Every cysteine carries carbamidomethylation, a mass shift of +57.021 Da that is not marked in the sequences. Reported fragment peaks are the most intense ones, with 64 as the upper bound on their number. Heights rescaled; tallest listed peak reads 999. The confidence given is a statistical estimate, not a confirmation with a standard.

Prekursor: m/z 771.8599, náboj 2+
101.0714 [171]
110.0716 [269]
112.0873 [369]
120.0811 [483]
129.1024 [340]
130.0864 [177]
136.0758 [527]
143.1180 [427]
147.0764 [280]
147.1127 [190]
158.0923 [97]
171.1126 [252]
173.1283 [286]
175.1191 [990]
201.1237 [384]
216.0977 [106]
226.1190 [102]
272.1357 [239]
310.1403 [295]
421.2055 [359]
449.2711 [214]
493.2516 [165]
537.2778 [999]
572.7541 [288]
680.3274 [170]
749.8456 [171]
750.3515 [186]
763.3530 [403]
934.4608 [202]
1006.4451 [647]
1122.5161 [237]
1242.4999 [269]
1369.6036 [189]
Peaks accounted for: no ion series assigned
Peptide call: not identified
Precursor neutral mass: 1541.705 Da

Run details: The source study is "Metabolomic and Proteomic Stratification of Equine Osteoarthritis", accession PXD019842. This one is from Equus caballus. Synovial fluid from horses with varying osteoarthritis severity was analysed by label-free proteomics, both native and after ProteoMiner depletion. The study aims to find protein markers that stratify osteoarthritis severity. Sample details: material: synovial fluid; extract: ProteoMiner depleted. The sample was digested using trypsin. The mass spectrometer was Q Exactive.